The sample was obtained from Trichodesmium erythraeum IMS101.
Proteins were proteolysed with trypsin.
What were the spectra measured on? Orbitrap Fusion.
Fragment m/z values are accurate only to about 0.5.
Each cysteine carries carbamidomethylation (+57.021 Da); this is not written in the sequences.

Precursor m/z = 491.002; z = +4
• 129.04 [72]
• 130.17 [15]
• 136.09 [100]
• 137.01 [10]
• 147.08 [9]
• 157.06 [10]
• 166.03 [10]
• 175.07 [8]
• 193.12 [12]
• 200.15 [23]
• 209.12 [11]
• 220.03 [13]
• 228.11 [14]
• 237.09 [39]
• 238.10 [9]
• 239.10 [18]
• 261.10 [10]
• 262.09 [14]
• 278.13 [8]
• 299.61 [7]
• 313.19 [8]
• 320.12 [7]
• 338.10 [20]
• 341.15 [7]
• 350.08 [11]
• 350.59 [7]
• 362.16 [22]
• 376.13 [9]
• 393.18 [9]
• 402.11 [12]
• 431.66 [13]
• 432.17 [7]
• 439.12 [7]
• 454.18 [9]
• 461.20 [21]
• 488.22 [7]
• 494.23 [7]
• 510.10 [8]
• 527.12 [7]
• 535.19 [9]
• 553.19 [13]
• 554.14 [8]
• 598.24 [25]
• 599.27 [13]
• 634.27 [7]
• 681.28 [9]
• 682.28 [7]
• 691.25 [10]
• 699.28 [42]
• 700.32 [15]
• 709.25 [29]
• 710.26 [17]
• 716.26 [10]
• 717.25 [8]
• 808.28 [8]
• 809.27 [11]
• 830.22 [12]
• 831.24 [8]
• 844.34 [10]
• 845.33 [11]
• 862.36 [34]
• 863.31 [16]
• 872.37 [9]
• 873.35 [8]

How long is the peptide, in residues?
18 residues.

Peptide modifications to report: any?
Nope.

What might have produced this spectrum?
GVVHTTGGYNLYTHVTNK (confidence 99%)

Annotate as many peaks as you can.
147.08: y1
261.10: y2
362.16: y3
461.20: y4
598.24: y5
299.61: y5++
699.28: y6
350.08: y6++
862.36: y7
488.22: y8++
157.06: b2
393.18: b4
494.23: b5
709.25: b8
872.37: b9
845.33: y7-NH3
634.27: b7-H2O
691.25: b8-H2O
228.11: a3
129.04: a2 or y1-H2O
681.28: y6-H2O or a8
136.09: imm Y
700.32: y6 isotope
710.26: b8 isotope
863.31: y7 isotope